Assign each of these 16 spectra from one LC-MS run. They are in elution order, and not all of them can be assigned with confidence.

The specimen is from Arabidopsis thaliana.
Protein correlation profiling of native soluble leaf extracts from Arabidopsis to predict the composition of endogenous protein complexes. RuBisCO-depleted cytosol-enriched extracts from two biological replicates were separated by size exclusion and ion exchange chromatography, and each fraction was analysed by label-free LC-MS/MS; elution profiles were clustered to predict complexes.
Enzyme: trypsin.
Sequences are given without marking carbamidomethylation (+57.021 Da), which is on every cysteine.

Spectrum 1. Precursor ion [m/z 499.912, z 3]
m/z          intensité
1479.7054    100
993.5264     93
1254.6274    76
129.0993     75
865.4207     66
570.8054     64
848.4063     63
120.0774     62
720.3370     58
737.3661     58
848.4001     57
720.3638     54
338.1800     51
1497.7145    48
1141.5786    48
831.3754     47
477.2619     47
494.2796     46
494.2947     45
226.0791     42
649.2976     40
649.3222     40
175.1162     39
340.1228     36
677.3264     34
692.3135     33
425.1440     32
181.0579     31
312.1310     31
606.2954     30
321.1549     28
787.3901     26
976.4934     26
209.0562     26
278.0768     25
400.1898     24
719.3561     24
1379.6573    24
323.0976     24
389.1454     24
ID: ENNFKQAGDRYR (99%)
Modified residues: none
Calculated monoisotopic mass: 1496.7120 Da
Observed mass: 1496.714 Da
Explained peaks:
  120.0774 immonium F
  175.1162 y1
  226.0791 b2-18
  321.1549 y2-17
  338.1800 y2
  340.1228 b3-18
  400.1898 internal AGDR
  494.2796 y3
  649.2976 y5-17
  719.3561 y6-18
  720.3370 y6-17
  737.3661 y6
  848.4001 y7-17
  865.4207 y7
  976.4934 y8-17
  993.5264 y8
  1254.6274 y10
  1497.7145 precursor

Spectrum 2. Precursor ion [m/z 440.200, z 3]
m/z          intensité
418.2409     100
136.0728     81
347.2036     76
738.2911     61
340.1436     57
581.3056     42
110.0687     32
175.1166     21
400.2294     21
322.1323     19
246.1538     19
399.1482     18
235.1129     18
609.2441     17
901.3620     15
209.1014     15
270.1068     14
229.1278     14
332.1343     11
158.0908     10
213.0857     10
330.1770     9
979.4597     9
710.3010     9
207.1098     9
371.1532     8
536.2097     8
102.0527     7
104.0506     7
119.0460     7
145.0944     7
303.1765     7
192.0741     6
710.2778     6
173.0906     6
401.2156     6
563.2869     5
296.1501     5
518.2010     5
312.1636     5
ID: MAHPDGEYATAR (99%)
Modified residues: none
Calculated monoisotopic mass: 1317.5772 Da
Observed mass: 1317.578 Da
Explained peaks:
  104.0506 immonium M
  110.0687 immonium H
  136.0728 immonium Y
  158.0908 y1-17
  173.0906 internal AT
  175.1166 y1
  209.1014 internal AH
  213.0857 internal PD
  229.1278 y2-17
  246.1538 y2
  270.1068 internal PDG
  322.1323 b3-18
  330.1770 y3-17
  340.1436 b3
  347.2036 y3
  399.1482 internal PDGE
  400.2294 y4-18
  401.2156 y4-17
  418.2409 y4
  563.2869 y5-18
  581.3056 y5
  609.2441 b6
  738.2911 b7
  901.3620 b8
  979.4597 y9

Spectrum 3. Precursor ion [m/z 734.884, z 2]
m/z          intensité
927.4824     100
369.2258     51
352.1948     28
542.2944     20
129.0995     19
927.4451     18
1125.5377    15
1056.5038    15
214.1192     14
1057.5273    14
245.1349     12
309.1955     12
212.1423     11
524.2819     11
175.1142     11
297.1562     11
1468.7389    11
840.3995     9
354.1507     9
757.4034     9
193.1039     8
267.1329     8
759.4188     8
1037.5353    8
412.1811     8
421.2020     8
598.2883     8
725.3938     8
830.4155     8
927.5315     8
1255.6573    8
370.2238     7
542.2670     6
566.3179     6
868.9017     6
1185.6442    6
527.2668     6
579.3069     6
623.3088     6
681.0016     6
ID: VNAKEPFNAEPPR (90%)
Modified residues: none
Calculated monoisotopic mass: 1467.7470 Da
Observed mass: 1467.753 Da
Explained peaks:
  214.1192 b2
  352.1948 y3-17
  369.2258 y3
  412.1811 internal NAEP
  524.2819 b5-18
  542.2670 b10-17^2
  542.2944 b5
  830.4155 y7
  927.4824 y8
  1056.5038 y9
  1255.6573 y11

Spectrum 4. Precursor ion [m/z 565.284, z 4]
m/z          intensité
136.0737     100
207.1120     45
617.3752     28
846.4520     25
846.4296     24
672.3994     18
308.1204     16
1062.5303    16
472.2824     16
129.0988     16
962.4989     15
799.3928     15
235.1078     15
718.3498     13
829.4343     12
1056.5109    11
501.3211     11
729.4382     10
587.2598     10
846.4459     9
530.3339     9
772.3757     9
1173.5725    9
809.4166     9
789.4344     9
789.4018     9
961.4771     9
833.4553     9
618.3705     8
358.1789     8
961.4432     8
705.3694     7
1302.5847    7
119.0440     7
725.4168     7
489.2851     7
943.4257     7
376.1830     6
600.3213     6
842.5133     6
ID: YASGYVKGLQETDGGDSNRLK (90%)
Modified residues: none
Calculated monoisotopic mass: 2257.0975 Da
Observed mass: 2257.107 Da
Explained peaks:
  136.0737 immonium Y
  207.1120 a2
  235.1078 b2
  530.3339 y4
  617.3752 y5
  789.4344 y7
  809.4166 y15^2
  846.4459 y8
  961.4771 y9
  1056.5109 b20^2
  1062.5303 y10
  1173.5725 y11-18
  1302.5847 y12-17

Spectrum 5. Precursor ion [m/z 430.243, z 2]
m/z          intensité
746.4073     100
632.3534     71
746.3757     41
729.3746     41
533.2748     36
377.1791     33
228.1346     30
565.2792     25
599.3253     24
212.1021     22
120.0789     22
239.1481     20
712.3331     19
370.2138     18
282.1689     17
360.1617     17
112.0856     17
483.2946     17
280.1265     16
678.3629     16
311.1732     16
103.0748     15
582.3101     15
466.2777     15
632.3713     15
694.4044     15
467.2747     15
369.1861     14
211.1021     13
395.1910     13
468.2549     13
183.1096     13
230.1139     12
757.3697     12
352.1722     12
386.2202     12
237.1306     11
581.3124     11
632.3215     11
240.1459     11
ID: LNVRPNF (99%)
Modified residues: none
Calculated monoisotopic mass: 858.4712 Da
Observed mass: 858.471 Da
Explained peaks:
  112.0856 immonium R-17
  120.0789 immonium F
  212.1021 internal PN
  228.1346 b2
  280.1265 y2
  282.1689 b5-17^2
  360.1617 y3-17
  377.1791 y3
  466.2777 b4-17
  467.2747 internal NVRP
  483.2946 b4
  533.2748 y4
  632.3534 y5
  694.4044 b6
  729.3746 y6-17
  746.4073 y6

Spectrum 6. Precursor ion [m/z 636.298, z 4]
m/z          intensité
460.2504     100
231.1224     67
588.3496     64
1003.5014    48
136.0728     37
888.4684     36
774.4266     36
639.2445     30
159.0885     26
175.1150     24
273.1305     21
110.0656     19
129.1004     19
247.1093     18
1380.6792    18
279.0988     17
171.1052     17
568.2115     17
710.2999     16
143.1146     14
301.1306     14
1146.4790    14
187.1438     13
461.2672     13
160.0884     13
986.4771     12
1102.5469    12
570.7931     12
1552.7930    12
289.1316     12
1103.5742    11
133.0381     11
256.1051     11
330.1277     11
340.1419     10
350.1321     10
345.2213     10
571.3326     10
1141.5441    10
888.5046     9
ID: VAACCKHYTAYDVDNWKGVER (90%)
Modified residues: only the fixed ones
Calculated monoisotopic mass: 2541.1529 Da
Observed mass: 2541.163 Da
Explained peaks:
  136.0728 immonium Y
  279.0988 internal YD
  289.1316 internal CK
  301.1306 internal HY
  330.1277 internal DVD
  350.1321 internal AYD
  460.2504 y4
  588.3496 y5
  774.4266 y6
  888.4684 y7
  986.4771 y8-17
  1003.5014 y8
  1102.5469 y9
  1380.6792 y11

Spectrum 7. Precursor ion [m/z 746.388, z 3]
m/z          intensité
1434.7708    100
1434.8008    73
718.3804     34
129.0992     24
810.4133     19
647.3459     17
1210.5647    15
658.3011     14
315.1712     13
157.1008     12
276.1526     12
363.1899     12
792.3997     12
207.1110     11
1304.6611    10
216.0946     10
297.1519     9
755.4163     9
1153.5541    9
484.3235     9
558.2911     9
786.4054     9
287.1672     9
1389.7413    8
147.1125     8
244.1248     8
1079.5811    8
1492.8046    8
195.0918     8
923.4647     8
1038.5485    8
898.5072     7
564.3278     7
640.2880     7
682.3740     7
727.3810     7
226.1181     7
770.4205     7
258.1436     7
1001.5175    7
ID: VGSAVKDLKEGDEVYANVSEK (90%)
Modified residues: none
Calculated monoisotopic mass: 2236.1223 Da
Observed mass: 2236.142 Da
Explained peaks:
  147.1125 y1
  157.1008 b2
  226.1181 b3-18
  244.1248 b3
  258.1436 y2-18
  276.1526 y2
  297.1519 b4-18
  315.1712 b4
  363.1899 y3
  558.2911 y5-18
  647.3459 y6
  792.3997 y7-18
  810.4133 y7
  1153.5541 y10
  1210.5647 y11

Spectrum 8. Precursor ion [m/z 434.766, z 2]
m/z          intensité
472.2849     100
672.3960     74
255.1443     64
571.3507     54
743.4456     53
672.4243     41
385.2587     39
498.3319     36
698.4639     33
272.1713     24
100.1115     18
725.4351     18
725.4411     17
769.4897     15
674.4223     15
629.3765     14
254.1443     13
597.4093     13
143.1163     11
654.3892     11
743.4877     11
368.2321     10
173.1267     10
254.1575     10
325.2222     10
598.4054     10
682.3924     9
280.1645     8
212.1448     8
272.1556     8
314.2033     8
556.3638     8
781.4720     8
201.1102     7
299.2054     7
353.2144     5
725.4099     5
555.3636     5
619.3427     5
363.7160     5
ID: none found
Observed mass: 867.517 Da

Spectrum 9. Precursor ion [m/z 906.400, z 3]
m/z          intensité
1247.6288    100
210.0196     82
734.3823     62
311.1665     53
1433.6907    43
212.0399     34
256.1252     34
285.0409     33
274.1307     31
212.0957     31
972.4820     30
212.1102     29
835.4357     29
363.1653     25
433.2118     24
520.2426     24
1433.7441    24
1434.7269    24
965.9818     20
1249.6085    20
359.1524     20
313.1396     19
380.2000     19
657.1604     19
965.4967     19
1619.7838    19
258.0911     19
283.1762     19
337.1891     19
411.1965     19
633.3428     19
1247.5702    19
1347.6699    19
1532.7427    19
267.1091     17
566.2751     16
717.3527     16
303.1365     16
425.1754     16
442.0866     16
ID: no peptide assigned
Observed mass: 2716.178 Da

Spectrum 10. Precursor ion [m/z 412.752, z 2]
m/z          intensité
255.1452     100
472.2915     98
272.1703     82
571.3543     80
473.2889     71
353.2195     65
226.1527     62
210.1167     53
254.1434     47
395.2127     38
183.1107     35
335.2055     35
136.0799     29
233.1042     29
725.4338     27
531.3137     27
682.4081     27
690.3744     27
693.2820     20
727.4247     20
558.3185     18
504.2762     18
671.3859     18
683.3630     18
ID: unidentified
Observed mass: 823.489 Da

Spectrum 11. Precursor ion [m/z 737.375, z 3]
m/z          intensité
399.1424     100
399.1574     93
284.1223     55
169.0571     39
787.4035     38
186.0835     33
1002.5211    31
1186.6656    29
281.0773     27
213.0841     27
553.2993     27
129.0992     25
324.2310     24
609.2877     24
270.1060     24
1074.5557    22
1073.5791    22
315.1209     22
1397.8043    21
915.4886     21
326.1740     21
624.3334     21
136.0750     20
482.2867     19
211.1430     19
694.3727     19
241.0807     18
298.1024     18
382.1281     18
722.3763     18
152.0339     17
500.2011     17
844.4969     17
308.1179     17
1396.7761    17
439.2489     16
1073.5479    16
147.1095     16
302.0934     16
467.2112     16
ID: GQETPGEDPLLASKYASGYVK (90%)
Modified residues: none
Calculated monoisotopic mass: 2209.0903 Da
Observed mass: 2209.103 Da
Explained peaks:
  136.0750 immonium Y
  284.1223 internal PGE
  298.1024 b3-17
  399.1574 b4-17
  553.2993 y5
  609.2877 internal PGEDPL
  624.3334 y6
  787.4035 y7
  915.4886 y8
  1002.5211 y9
  1073.5479 y10
  1186.6656 y11
  1396.7761 y13

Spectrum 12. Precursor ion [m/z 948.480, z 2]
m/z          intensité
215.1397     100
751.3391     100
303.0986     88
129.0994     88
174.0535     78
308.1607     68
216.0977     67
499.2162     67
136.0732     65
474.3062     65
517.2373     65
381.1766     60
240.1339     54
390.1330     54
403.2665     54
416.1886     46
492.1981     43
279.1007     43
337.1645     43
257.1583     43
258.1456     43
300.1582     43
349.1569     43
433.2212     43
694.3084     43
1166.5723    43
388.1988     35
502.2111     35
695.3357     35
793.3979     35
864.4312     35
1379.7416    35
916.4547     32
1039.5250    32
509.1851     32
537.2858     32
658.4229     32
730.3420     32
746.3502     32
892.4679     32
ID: (+42.01)-MEITNVTEYDAIAKQK (90%)
Modified residues: acetylation on the N-terminus
Calculated monoisotopic mass: 1894.9346 Da
Observed mass: 1894.945 Da
Explained peaks:
  136.0732 immonium Y
  258.1456 y2-17
  300.1582 internal DAI
  303.0986 b2
  403.2665 y3
  416.1886 b3
  474.3062 y4
  499.2162 b4-18
  517.2373 b4
  658.4229 y6
  730.3420 b6
  1379.7416 y12

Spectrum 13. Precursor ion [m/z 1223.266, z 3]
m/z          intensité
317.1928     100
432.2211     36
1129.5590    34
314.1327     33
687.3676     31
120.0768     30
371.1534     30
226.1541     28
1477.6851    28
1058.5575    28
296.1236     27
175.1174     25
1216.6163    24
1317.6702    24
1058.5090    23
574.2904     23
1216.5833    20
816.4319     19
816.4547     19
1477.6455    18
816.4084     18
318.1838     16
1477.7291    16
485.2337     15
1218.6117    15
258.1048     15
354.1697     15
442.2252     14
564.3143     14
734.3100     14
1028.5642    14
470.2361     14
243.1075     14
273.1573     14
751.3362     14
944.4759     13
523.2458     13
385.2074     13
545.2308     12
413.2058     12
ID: LGFFDGNPKNQIYGGLGPTDVCTSANQELAADAAR (90%)
Modified residues: only the fixed ones
Calculated monoisotopic mass: 3666.7373 Da
Observed mass: 3666.776 Da
Explained peaks:
  175.1174 y1
  226.1541 internal PK
  243.1075 internal NQ
  296.1236 internal PTD-18
  314.1327 internal PTD
  317.1928 y3
  318.1838 b3
  371.1534 internal GPTD
  385.2074 internal ELAA
  432.2211 y4
  442.2252 internal QELA
  485.2337 internal NQEL
  574.2904 y6
  687.3676 y7
  734.3100 b7-17
  751.3362 b7
  816.4319 y8
  944.4759 y9
  1058.5090 y10
  1129.5590 y11
  1216.5833 y12
  1218.6117 b11
  1477.6851 y14
  1477.7291 b13-17

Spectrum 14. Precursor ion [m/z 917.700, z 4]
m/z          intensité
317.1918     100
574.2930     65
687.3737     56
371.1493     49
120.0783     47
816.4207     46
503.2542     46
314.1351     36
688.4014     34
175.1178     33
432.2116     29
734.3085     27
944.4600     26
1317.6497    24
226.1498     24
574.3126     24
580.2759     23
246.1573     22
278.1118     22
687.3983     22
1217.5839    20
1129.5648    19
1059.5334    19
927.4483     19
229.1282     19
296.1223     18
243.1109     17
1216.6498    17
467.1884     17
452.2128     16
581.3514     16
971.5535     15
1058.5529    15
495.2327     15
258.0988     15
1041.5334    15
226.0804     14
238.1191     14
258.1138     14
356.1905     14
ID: LGFFDGNPKNQIYGGLGPTDVCTSANQELAADAAR (90%)
Modified residues: only the fixed ones
Calculated monoisotopic mass: 3666.7373 Da
Observed mass: 3666.771 Da
Explained peaks:
  120.0783 immonium F
  175.1178 y1
  229.1282 y2-17
  246.1573 y2
  278.1118 internal YGG
  296.1223 internal PTD-18
  314.1351 internal PTD
  317.1918 y3
  356.1905 internal NQI
  432.2116 y4
  467.1884 internal GFFD
  503.2542 y5
  574.2930 y6
  580.2759 b5
  687.3737 y7
  734.3085 b7-17
  816.4207 y8
  927.4483 y9-17
  1129.5648 y11
  1217.5839 b23-18^2
  1317.6497 y13

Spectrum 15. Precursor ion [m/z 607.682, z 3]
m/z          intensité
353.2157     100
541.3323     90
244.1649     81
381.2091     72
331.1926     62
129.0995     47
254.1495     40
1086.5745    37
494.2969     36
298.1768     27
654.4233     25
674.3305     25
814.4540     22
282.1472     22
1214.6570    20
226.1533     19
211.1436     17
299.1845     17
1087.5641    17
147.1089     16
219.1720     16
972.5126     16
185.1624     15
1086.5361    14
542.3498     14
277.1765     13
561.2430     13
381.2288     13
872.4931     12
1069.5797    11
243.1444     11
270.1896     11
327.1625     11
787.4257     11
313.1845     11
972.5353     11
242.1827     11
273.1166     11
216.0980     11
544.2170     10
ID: (-17.03)-QGIVLLKNTGCLPLSPK (99%)
Modified residues: cyclisation to pyroglutamate on the N-terminus
Calculated monoisotopic mass: 1820.0230 Da
Observed mass: 1820.024 Da
Explained peaks:
  211.1436 internal LP
  216.0980 internal NT
  226.1533 y2-18
  243.1444 internal KN
  244.1649 y2
  254.1495 a3
  273.1166 internal NTG
  282.1472 b3
  298.1768 internal PLS
  313.1845 y3-18
  331.1926 y3
  353.2157 a4
  381.2091 b4
  494.2969 b5
  541.3323 y5
  654.4233 y6
  814.4540 y7
  972.5126 y9
  1086.5745 y10
  1214.6570 y11

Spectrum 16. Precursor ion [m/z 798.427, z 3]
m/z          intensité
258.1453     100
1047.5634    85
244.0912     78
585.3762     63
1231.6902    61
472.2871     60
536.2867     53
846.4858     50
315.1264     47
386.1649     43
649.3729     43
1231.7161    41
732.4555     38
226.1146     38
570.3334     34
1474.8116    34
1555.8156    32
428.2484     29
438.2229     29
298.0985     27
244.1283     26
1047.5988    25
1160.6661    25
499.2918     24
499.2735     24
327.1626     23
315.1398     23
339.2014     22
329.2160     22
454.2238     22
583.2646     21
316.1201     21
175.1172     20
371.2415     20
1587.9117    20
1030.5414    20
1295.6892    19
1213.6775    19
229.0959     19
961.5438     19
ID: SGLVNEAAIDKAISNNFLTLM(+15.99)R (60%)
Observed mass: 2392.259 Da
Explained peaks:
  175.1172 y1
  258.1453 b3
  339.2014 b4-18
  371.2415 y3-64
  386.1649 internal NEAA
  428.2484 internal AIDK
  454.2238 b5-17
  472.2871 y4-64
  536.2867 y4
  583.2646 b6-17
  585.3762 y5-64
  649.3729 y5
  846.4858 y7-64
  1047.5634 y9-64
  1295.6892 y11
  1474.8116 y13-64